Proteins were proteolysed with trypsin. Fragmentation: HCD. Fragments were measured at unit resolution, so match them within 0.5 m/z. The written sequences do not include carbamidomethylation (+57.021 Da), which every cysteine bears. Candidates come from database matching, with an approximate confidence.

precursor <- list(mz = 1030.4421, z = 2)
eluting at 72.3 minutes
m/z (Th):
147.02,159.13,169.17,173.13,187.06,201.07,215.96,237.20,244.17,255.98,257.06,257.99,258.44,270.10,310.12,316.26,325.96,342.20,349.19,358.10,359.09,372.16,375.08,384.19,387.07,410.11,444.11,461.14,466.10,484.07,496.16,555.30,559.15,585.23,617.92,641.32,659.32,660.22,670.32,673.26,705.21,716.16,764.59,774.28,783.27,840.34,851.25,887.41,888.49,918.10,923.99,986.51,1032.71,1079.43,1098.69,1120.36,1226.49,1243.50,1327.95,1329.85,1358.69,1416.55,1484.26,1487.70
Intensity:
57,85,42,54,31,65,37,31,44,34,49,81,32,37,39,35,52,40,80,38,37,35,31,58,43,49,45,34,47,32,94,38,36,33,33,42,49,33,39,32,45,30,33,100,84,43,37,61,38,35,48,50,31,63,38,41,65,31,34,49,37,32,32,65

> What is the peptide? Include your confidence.
* AEGEWEDQEVLDYFSDK [99%]

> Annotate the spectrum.
774.28 [y6], 496.16 [y4], 159.13 [imm. W], 257.99 [b3], 349.19 [y3], 201.07 [b2], 1487.70 [y12], 887.41 [y7], 147.02 [y1], 173.13 [a2], 986.51 [y8], 659.32 [y5], 387.07 [b4], 888.49 [y7+i], 1358.69 [y11], 1243.50 [y10]

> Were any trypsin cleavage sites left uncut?
It has none.

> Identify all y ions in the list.
y1, y3, y4, y5, y6, y7, y8, y10, y11 and y12.

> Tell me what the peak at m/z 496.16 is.
m/z 496.16 corresponds to y4, i.e. the last 4 residues (FSDK), charge 1+.

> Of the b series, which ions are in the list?
b2, b3 and b4.